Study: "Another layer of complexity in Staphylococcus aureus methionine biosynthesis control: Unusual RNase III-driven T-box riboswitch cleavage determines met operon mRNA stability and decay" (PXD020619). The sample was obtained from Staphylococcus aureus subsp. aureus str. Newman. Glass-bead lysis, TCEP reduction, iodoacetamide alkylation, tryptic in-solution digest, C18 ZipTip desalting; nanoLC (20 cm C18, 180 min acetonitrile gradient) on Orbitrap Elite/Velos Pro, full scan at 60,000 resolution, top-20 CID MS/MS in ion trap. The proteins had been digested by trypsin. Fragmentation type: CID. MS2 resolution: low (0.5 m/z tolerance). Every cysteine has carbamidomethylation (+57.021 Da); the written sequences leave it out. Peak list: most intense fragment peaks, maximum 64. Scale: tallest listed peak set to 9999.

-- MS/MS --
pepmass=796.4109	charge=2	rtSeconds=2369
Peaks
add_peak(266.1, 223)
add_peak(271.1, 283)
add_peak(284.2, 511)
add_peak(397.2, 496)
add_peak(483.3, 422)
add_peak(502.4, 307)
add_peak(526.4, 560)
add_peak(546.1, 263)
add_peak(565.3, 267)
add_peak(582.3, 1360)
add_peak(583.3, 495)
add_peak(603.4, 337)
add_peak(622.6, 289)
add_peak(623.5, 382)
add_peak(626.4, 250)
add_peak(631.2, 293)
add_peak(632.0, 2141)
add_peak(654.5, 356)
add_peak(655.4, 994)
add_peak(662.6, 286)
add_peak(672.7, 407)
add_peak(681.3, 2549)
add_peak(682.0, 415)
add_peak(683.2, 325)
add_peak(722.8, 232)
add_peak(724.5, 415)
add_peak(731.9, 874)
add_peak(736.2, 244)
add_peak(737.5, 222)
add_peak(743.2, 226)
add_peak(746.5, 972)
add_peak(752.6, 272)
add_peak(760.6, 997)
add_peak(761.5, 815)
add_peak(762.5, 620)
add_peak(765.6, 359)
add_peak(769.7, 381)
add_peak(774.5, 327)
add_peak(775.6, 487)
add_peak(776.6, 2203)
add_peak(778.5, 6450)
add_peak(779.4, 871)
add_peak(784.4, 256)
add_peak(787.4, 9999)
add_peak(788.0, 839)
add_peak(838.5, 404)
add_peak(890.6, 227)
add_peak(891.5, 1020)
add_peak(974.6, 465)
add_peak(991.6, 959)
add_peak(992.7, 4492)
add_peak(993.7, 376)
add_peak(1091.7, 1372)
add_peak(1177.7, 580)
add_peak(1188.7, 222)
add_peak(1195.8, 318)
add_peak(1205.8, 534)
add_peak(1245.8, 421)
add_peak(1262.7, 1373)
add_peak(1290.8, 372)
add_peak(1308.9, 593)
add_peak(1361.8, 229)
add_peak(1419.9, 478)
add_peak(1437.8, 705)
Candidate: ETVGNVTDNK[Label:13C(6)15N(2)]ELEK[Label:13C(6)15N(2)] [firm]
Modified residues: a heavy SILAC label on K10 and a heavy SILAC label on K14; Formula: C53[13C]12H110N14[15N]4O27; Calculated monoisotopic mass: 1590.8072 Da; Bond coverage: 13 of 13; Organism: Staphylococcus aureus; Precursor neutral mass: 1590.807 Da; Order not fixed by the main ion series: none
Peak assignments:
* 284.2 = y(2)
* 397.2 = y(3)
* 483.3 = b(5)-H2O
* 526.4 = y(4)
* 582.3 = b(6)-H2O
* 603.4 = y(10) 2+
* 632.0 = y(11) 2+
* 662.6 = y(5)
* 681.3 = y(12) 2+
* 731.9 = y(13) 2+
* 776.6 = y(6)
* 787.4 = precursor-H2O 2+
* 891.5 = y(7)
* 974.6 = y(8)-H2O
* 992.7 = y(8)
* 993.7 = y(8) iso1
* 1091.7 = y(9)
* 1177.7 = b(11)-H2O
* 1188.7 = y(10)-NH3
* 1195.8 = b(11)
* 1205.8 = y(10)
* 1245.8 = y(11)-NH3
* 1262.7 = y(11)
* 1290.8 = b(12)-H2O
* 1308.9 = b(12)
* 1361.8 = y(12)
* 1419.9 = b(13)-H2O
* 1437.8 = b(13)